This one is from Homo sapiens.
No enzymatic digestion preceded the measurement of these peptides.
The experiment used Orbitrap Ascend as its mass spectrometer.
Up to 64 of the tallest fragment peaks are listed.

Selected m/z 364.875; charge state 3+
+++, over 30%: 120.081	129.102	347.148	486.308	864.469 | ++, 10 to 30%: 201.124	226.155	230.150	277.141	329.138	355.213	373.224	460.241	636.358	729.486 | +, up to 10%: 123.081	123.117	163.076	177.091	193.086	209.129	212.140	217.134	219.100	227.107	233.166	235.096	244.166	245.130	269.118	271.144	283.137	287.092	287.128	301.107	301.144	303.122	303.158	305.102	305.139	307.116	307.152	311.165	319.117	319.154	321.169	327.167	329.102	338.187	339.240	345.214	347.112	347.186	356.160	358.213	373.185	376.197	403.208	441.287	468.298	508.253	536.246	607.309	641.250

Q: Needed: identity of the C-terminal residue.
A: The residue is proline (P).

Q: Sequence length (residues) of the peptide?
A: The peptide is 9 residues long.

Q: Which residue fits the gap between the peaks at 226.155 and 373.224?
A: The gap is 147.069, which matches phenylalanine (F), residue mass 147.068.

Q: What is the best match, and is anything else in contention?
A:
1. KPFLFDTKP (prob. 99%)

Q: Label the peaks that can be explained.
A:
| m/z | ion |
|---|---|
| 120.081 | imm. F |
| 209.129 | b2-17 |
| 226.155 | b2 |
| 244.166 | y2 |
| 345.214 | y3 |
| 355.213 | b3-18 |
| 358.213 | int. PFL |
| 373.224 | b3 |
| 460.241 | y4 |
| 468.298 | b4-18 |
| 486.308 | b4 |
| 607.309 | y5 |

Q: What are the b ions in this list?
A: b2, b3 and b4.

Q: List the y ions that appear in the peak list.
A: y2, y3, y4 and y5.

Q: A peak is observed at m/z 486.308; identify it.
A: Identity of m/z 486.308: b4 - the first 4 residues (KPFL), charge 1+.

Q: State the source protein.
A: Calnexin (CANX, P27824), residues 137 to 145.